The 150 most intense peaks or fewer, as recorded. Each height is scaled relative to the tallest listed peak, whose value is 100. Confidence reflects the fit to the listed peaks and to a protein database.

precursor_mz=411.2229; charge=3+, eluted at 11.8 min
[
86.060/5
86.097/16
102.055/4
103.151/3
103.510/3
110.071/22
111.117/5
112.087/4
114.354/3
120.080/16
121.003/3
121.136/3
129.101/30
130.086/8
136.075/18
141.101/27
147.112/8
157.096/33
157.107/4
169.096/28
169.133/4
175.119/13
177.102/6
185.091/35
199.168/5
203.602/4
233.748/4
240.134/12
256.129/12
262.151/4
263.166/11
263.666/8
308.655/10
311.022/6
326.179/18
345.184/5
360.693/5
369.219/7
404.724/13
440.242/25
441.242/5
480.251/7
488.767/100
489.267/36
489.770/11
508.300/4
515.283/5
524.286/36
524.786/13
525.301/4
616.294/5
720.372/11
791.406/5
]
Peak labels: 175.12 [y1 +R] | 369.22 [y3 +PP] | 263.17 [y4++ +R] | 404.72 [y7++ +APD] | 440.24 [y8++ +A] | 488.77 [y9++ +P] | 326.18 [y9+++] | 524.29 [y10++ +A] | 185.09 [b2 +SP] | 256.13 [b3 +A] | 157.11 [y1-H2O] | 508.30 [y4-NH3] | 720.37 [y6-NH3] | 360.69 [y6-NH3++] | 791.41 [y7-NH3] | 480.25 [y9-NH3++] | 515.28 [y10-H2O++] | 157.10 [a2] | 141.10 [internal-PA-CO] | 169.10 [internal-PA] | 240.13 [internal-APA] | 112.09 [R-NH3 immonium] | 263.67 [y4++ M+1] | 489.27 [y9++ M+1] | 489.77 [y9++ M+2] | 524.79 [y10++ M+1]
Match: SPAPAAPDRPPR
Certainty: 0.99
PTMs: none
Chemical formula: C53H86N18O16
Calculated monoisotopic mass: 1230.6469 Da
Matched intensity: 70%
Precursor neutral mass: 1230.647 Da

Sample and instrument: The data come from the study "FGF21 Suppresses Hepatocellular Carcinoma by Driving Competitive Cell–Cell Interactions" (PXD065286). This sample is of Canis lupus familiaris origin. The sample: strain: MDCK; material: cells; genotype: FLAG-tagged ASK1 stable expression with tetracycline-inducible Scrib shRNA; extract: biotin switch, anti-FLAG immunoprecipitation of ASK1, trypsin digest. Digestion enzyme: trypsin. Acquisition was done on Q Exactive.